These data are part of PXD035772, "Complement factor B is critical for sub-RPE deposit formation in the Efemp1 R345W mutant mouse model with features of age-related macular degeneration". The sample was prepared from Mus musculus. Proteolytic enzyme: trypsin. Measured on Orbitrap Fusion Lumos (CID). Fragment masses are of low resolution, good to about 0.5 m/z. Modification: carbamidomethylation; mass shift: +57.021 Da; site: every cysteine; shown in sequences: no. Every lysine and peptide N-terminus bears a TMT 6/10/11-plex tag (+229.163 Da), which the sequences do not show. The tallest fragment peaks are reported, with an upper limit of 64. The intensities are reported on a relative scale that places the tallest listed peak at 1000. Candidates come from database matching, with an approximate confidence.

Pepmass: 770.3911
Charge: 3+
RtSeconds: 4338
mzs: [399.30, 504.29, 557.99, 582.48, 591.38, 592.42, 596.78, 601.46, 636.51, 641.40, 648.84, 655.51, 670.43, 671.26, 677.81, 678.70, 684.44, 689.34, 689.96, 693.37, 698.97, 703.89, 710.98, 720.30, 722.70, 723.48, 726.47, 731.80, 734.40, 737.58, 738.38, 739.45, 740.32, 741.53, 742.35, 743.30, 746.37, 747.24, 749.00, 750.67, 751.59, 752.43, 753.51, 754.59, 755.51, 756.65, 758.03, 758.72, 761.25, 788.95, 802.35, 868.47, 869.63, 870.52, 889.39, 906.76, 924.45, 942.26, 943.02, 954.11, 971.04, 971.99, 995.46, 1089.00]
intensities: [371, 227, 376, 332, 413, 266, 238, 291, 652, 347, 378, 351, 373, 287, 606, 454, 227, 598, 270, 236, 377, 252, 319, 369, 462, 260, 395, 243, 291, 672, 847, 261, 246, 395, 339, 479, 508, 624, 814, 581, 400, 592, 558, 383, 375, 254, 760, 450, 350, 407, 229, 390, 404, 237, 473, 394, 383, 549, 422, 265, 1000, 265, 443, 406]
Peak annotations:
m/z 504.29: y2 +QK
m/z 591.38: y3 +S
m/z 738.38: y4 +M[Oxidation]
m/z 924.45: y6 +DA
m/z 995.46: y7 +A
m/z 710.98: y12^2
m/z 802.35: b6
m/z 889.39: b7 +S
m/z 557.99: b10^2 +PAG
m/z 601.46: b11^2 +S
m/z 693.37: b13^2 +LA
m/z 684.44: b13-18^2
m/z 739.45: y4+i
Top hit: EANNGSSPAGSLADAM[Oxidation]SQK
Probability: 0.60
Alternative assignments: none of these (0.40)